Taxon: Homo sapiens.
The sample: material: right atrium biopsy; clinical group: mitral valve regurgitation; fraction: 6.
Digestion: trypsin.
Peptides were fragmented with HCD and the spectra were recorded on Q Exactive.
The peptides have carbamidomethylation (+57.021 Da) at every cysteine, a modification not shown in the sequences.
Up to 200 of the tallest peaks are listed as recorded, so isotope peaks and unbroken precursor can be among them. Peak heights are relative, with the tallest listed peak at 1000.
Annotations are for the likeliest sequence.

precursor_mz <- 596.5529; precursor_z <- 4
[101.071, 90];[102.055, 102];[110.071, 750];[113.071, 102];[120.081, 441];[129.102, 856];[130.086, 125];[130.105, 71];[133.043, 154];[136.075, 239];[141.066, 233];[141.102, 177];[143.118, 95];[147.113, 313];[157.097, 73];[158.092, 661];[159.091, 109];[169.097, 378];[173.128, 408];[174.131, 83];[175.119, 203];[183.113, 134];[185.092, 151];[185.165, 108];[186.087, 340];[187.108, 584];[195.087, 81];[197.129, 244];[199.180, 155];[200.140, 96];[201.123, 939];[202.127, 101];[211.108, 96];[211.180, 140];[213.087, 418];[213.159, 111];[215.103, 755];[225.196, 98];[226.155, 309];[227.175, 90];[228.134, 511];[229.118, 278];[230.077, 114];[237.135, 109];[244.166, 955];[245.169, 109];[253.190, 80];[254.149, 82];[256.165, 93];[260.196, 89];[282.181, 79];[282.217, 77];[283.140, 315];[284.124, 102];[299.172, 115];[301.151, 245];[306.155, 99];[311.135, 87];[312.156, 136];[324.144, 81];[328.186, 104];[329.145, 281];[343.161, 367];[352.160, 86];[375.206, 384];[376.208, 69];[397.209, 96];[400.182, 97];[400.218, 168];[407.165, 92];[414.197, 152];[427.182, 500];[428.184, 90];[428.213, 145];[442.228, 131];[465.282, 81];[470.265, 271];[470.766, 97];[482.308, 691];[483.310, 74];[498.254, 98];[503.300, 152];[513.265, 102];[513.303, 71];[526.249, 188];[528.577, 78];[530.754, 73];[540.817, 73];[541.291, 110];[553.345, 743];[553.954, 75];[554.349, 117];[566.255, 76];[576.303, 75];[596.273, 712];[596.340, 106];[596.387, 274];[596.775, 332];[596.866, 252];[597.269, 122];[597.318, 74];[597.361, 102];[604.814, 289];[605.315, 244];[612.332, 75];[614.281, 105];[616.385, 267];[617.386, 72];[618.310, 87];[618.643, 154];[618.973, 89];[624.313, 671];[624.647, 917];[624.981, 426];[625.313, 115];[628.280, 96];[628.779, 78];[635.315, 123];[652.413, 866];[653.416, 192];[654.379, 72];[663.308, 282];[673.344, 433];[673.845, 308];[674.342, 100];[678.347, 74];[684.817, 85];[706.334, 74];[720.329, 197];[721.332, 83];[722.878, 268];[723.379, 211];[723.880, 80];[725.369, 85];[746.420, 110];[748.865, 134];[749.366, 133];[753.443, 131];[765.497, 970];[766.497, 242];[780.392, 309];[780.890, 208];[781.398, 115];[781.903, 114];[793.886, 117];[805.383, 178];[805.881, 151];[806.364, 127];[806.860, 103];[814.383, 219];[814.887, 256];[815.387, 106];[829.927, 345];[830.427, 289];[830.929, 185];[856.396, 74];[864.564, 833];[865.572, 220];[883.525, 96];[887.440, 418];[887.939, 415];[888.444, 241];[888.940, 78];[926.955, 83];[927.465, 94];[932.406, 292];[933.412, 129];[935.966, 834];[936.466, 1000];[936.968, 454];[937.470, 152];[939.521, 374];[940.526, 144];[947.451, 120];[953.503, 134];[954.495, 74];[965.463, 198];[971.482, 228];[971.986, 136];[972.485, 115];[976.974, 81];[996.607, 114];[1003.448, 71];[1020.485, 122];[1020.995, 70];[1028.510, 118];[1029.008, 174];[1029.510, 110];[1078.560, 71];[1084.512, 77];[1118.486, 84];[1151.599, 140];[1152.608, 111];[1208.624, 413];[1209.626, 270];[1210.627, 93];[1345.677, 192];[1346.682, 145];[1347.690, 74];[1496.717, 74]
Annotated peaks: y16++ isotope 936.47 | y2 244.17 | y16+++ isotope 624.65 | y1-H2O 129.10 | y16++ 935.97 | b2 215.10 | imm H 110.07 | y16+++ 624.31 | a2 187.11 | internal-PDVD 427.18 | y16++ 2nd isotope 936.97 | y11++ 673.34 | y16+++ 2nd isotope 624.98 | y15++ 887.44 | y15++ isotope 887.94 | y10 1208.62 | y3 375.21 | y7 939.52 | internal-DIN 343.16 | y14++ 829.93 | internal-NAP 283.14 | y1 147.11 | y2-H2O 226.16 | y13++ 780.39 | y11++ isotope 673.85 | y14++ isotope 830.43 | y10++ 604.81 | internal-PDVDVH 663.31 | y7++ 470.27 | y10 isotope 1209.63 | y12++ 722.88 | y5 616.39 | y10++ isotope 605.32 | y15++ 2nd isotope 888.44 | y17++ 971.48 | y12++ isotope 723.38 | y13++ isotope 780.89 | y11 1345.68 | internal-PDVDV 526.25 | y14++ 2nd isotope 830.93 | y18++ isotope 1029.01 | y4 503.30 | y16++ 3rd isotope 937.47 | internal-DINA 414.20 | y11 isotope 1346.68 | y7 isotope 940.53 | y9 1151.60 | y17++ isotope 971.99 | internal-PDV 312.16 | b4 442.23 | y6 753.44 | y1-NH3 130.09 | y18++ 1028.51 | internal-INA 299.17 | y17++ 2nd isotope 972.49 | y16+++ 3rd isotope 625.31 | y13++ 2nd isotope 781.40 | y13++ 3rd isotope 781.90 | y9 isotope 1152.61 | y18++ 2nd isotope 1029.51 | imm W 159.09 | y2 isotope 245.17 | b3 328.19 | internal-APD 284.12 | b5 513.27 | y11++ 2nd isotope 674.34 | y7++ isotope 470.77 | y16-H2O++ isotope 927.47 | y10 2nd isotope 1210.63 | internal-HGPD 407.17 | internal-PDVD isotope 428.18 | internal-DVH 352.16 | y16-H2O++ 926.96 | y12++ 2nd isotope 723.88 | y15++ 3rd isotope 888.94 | y9++ 576.30 | y11 2nd isotope 1347.69 | y5 isotope 617.39 | y1-H2O isotope 130.11 | y3 isotope 376.21
Matches:
  VDINAPDVDVHGPDWHLKMPK	very strong, 99%
Elemental formula: C107H163N29O31S; Calculated monoisotopic mass: 2382.1791 Da; Precursor error: +1.4 ppm; Intensity explained: 49%; Protein match: Neuroblast differentiation-associated protein AHNAK (AHNAK, Q09666); Protein positions: 3584-3604; Species: Homo sapiens; Neutral mass: 2382.182 Da; Order taken from the database: V1-D2, P13-D14
Probably co-isolated: GDGVVLVAPPLR/2 at m/z 596.86, with y1 175.12 | b3 230.08 | b4 329.15 | b5 428.21 | y4 482.31 | y5 553.35 | y6 652.41 | y7 765.50 | y8 864.56